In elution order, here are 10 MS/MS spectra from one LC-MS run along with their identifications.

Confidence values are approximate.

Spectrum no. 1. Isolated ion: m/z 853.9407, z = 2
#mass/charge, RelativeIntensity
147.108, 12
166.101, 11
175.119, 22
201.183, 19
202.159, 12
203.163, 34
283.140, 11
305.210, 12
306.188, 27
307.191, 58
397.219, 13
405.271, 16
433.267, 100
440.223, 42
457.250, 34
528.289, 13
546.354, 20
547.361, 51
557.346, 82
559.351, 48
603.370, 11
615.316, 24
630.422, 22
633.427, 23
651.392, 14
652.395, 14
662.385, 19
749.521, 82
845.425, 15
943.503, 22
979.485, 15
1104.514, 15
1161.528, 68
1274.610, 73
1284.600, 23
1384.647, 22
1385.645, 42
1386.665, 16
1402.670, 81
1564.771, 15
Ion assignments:
mz,ion
175.119,y1+ +R
457.250,y5+
528.289,y6+ +A
615.316,y7+ +S
943.503,y11+
1104.514,y12+ +C[+58.0055]
1161.528,y13+ +G
1274.610,y14+ +L
433.267,b1+ +[+304.2054]-Q
546.354,b2+ +L
603.370,b3+ +G
979.485,b7+
440.223,y5-NH3+
405.271,a1+
845.425,parent-NH3++
283.140,APGG internal
305.210,whole tag
Putative peptide: [+304.2054]-QLGC[+58.0055]GSAISAPGGAR
Assignment confidence: 0.90

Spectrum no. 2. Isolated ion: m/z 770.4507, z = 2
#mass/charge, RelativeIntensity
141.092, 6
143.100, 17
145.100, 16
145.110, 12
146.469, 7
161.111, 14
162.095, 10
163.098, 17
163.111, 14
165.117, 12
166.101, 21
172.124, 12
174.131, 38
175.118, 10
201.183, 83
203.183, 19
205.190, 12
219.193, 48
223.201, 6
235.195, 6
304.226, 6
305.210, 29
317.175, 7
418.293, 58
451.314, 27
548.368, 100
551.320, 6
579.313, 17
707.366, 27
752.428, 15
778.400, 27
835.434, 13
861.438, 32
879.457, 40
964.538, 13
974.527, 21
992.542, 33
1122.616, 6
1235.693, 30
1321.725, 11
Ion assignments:
mz,ion
451.314,y1+ +K[+304.2054]
548.368,y2+ +P
1122.616,y7+
418.293,b1+ +[+304.2054]-L
579.313,b2+ +C[+58.0055]
707.366,b3+ +Q
778.400,b4+ +A
879.457,b5+ +T
992.542,b6+ +L
861.438,b5-H2O+
974.527,b6-H2O+
551.320,a2+
964.538,a6+
305.210,whole tag
Putative peptide: [+304.2054]-LC[+58.0055]QATLPK[+304.2054]
Assignment confidence: 0.90

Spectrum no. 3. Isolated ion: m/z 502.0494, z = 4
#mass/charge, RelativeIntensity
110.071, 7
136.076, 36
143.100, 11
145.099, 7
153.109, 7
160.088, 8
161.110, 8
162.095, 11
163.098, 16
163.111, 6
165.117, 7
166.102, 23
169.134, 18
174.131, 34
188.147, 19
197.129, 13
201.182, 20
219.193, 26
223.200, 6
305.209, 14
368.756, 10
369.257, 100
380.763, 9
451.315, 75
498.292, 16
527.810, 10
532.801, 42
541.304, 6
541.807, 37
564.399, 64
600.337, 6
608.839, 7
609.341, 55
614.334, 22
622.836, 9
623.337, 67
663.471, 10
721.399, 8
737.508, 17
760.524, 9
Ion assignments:
mz,ion
451.315,y1+ +K[+304.2054]
564.399,y2+ +I
663.471,y3+ +V
760.524,y4+ +P
380.763,y4++
737.508,b1+ +[+304.2054]-K[+304.2054]
369.257,b1++
498.292,b3++ +PC[+58.0055]
541.807,b4++ +S
623.337,b5++ +Y
721.399,b7++ +PV
532.801,b4-H2O++
614.334,b5-H2O++
169.134,PV-CO internal
197.129,PV internal
136.076,imm(Y)
305.209,whole tag
Putative peptide: [+304.2054]-K[+304.2054]PC[+58.0055]SYPVIK[+304.2054]
Assignment confidence: 0.90

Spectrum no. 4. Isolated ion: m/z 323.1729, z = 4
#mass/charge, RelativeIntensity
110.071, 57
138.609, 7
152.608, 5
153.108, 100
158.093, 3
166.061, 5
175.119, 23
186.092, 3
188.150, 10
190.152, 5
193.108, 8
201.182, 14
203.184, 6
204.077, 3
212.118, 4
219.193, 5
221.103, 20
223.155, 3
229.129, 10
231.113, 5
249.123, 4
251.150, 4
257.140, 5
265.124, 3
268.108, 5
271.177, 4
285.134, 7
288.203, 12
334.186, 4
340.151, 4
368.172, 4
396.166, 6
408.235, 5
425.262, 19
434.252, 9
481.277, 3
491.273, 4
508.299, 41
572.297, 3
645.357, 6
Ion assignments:
mz,ion
175.119,y1+ +R
288.203,y2+ +L
425.262,y3+ +H
572.297,y4+ +M(ox)
434.252,b1+ +(itraq8)-E
158.093,y1-NH3+
271.177,y2-NH3+
408.235,y3-NH3+
508.299,y4-CH4SO+
645.357,y5-CH4SO+
110.071,imm(H)
Putative peptide: (itraq8)-EFHM(ox)HLR
Assignment confidence: 0.99
Molecular formula: C50[13C]7H88N17[15N]O14S
Monoisotopic mass: 1288.6653 Da
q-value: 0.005
Order not fixed by the main ion series: F2-H3

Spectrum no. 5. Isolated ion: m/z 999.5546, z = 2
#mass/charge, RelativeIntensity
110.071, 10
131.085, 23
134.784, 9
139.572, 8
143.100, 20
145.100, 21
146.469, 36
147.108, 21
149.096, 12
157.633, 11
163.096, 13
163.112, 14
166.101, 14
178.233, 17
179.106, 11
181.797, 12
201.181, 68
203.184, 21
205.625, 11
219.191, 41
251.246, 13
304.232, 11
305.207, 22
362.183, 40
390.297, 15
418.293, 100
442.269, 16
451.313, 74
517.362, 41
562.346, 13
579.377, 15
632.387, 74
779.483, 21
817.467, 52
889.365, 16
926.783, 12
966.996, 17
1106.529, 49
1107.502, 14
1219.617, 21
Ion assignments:
mz,ion
451.313,y1+ +K[+304.2054]
579.377,y2+ +Q
779.483,y4+ +SL
418.293,b1+ +[+304.2054]-L
517.362,b2+ +V
632.387,b3+ +D
817.467,b5+ +GQ
1106.529,b7+ +C[+58.0055]Q
1219.617,b8+ +I
562.346,y2-NH3+
390.297,a1+
Putative peptide: [+304.2054]-LVDGQC[+58.0055]QISLQK[+304.2054]
Assignment confidence: 0.90

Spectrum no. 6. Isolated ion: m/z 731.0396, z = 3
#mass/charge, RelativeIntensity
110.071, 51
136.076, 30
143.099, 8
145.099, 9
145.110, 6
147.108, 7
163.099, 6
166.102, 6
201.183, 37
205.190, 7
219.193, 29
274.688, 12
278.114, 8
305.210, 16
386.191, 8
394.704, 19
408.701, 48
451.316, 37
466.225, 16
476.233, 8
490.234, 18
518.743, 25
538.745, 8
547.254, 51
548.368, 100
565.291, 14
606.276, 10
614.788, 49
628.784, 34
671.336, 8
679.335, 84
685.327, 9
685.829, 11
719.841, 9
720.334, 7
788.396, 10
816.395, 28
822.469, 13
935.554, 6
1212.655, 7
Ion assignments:
mz,ion
451.316,y1+ +K[+304.2054]
548.368,y2+ +P
274.688,y2++
822.469,y4+ +C[+58.0055]L
935.554,y5+ +L
1212.655,y8+ +GGY
466.225,b1+ +[+304.2054]-C[+58.0055]
565.291,b2+ +V
679.335,b3+ +N
816.395,b4+ +H
408.701,b4++
490.234,b5++ +Y
518.743,b6++ +G
547.254,b7++ +G
628.784,b8++ +Y
685.327,b9++ +L
538.745,b7-NH3++
788.396,a4+
278.114,YGG internal
110.071,imm(H)
136.076,imm(Y)
305.210,whole tag
685.829,b9++ iso1
Putative peptide: [+304.2054]-C[+58.0055]VNHYGGYLC[+58.0055]LPK[+304.2054]
Assignment confidence: 0.90

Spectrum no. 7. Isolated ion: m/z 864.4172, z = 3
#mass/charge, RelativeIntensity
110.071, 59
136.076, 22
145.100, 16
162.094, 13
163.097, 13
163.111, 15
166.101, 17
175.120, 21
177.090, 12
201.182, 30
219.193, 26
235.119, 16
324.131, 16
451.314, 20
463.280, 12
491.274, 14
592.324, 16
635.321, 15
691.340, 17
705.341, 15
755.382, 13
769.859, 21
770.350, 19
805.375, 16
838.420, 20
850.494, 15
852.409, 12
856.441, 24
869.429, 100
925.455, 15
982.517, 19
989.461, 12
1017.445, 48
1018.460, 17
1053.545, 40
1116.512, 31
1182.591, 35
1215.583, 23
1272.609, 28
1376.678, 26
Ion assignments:
mz,ion
175.120,y1+ +R
635.321,y5+
869.429,y7+ +PH
982.517,y8+ +L
1053.545,y9+ +A
1182.591,y10+ +E
1376.678,y12+ +GH
491.274,b2+ +[+304.2054]-GE
592.324,b3+ +T
755.382,b4+ +Y
856.441,b5+ +T
1017.445,b6+ +C[+58.0055]
1116.512,b7+ +V
1215.583,b8+ +V
1272.609,b9+ +G
705.341,b10++ +H
769.859,b11++ +E
805.375,b12++ +A
852.409,y7-NH3+
838.420,b5-H2O+
463.280,a2+
989.461,a6+
235.119,PH internal
324.131,GHE internal
110.071,imm(H)
136.076,imm(Y)
Putative peptide: [+304.2054]-GETYTC[+58.0055]VVGHEALPHMVTER
Assignment confidence: 0.90

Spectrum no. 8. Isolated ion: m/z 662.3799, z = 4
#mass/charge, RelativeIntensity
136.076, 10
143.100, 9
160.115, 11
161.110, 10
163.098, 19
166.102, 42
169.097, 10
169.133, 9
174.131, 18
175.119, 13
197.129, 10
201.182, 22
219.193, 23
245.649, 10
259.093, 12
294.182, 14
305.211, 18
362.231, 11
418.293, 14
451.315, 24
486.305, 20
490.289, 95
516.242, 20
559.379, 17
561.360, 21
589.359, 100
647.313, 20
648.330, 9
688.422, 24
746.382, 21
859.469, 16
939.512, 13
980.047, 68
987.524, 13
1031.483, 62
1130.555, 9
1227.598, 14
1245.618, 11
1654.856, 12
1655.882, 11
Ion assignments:
mz,ion
175.119,y1+ +R
486.305,y4+ +PIT
647.313,y5+ +C[+58.0055]
746.382,y6+ +V
859.469,y7+ +L
987.524,y8+ +Q
1245.618,y10+ +EE
980.047,y14++
362.231,b1+ +[+304.2054]-G
490.289,b2+ +Q
589.359,b3+ +V
688.422,b4+ +V
1227.598,y10-H2O+
561.360,a3+
169.097,PA internal
169.133,VP-CO internal
197.129,VP internal
259.093,EE internal
305.211,whole tag
Putative peptide: [+304.2054]-GQVVPALK[+304.2054]EEQLVC[+58.0055]PITR
Assignment confidence: 0.90

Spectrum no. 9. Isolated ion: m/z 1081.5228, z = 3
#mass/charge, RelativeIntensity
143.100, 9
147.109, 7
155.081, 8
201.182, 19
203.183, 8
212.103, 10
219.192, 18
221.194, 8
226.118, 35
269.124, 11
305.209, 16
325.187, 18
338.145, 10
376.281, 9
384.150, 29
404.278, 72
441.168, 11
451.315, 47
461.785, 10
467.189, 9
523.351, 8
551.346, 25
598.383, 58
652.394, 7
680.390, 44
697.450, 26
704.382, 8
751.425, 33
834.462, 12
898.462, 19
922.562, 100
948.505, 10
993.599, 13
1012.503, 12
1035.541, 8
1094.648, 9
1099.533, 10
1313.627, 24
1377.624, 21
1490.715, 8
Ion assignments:
mz,ion
451.315,y1+ +K[+304.2054]
598.383,y2+ +F
697.450,y3+ +V
922.562,y5+ +PQ
461.785,y5++
993.599,y6+ +A
1094.648,y7+ +T
404.278,b1+ +[+304.2054]-V
551.346,b2+ +F
680.390,b3+ +E
751.425,b4+ +A
898.462,b5+ +M[+15.9949]
1012.503,b6+ +N
1099.533,b7+ +S
1377.624,b9+ +YD
1490.715,b10+ +L
834.462,b5-CH4SO+
948.505,b6-CH4SO+
1035.541,b7-CH4SO+
1313.627,b9-CH4SO+
376.281,a1+
523.351,a2+
652.394,a3+
155.081,GP internal
212.103,GPG internal
226.118,PQ internal
269.124,GPGG internal
325.187,PQV internal
384.150,PGGGD internal
305.209,whole tag
Putative peptide: [+304.2054]-VFEAM[+15.9949]NSYDLGC[+58.0055]GPGGGDTAPQVFK[+304.2054]
Assignment confidence: 0.90

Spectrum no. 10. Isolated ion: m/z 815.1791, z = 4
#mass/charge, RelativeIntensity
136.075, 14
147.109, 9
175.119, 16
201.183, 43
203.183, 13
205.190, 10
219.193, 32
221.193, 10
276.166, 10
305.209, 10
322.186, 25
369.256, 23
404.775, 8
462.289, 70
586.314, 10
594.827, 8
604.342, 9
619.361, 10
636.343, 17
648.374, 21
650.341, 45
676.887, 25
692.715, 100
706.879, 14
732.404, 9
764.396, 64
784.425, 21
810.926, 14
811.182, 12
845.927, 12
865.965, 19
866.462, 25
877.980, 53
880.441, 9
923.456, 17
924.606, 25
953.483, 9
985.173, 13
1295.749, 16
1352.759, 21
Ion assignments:
mz,ion
175.119,y1+ +R
924.606,y5+
1295.749,y8+ +PC[+58.0055]L
648.374,y8++
1352.759,y9+ +G
676.887,y9++
784.425,y11++ +SQ
865.965,y12++ +Y
369.256,b1++ +[+304.2054]-K[+304.2054]
404.775,b2++ +A
462.289,b3++ +D
586.314,b5++ +SC[+58.0055]
650.341,b6++ +Q
706.879,b7++ +L
764.396,b8++ +D
845.927,b9++ +Y
953.483,b11++ +SQ
732.404,y10-NH3++
880.441,b10-H2O++
810.926,parent-NH3++++
136.075,imm(Y)
305.209,whole tag
811.182,parent-NH3++++ iso1
866.462,y12++ iso1
Putative peptide: [+304.2054]-K[+304.2054]ADSC[+58.0055]QLDYSQGPC[+58.0055]LGLFK[+304.2054]R
Assignment confidence: 0.90

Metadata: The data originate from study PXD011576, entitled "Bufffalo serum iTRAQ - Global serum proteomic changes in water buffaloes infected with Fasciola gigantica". Species: Bos taurus. Sample details: material: serum; extract: abundant protein depletion (ProteoMiner), tryptic peptides. Digested with trypsin. Measured on LTQ Orbitrap (HCD).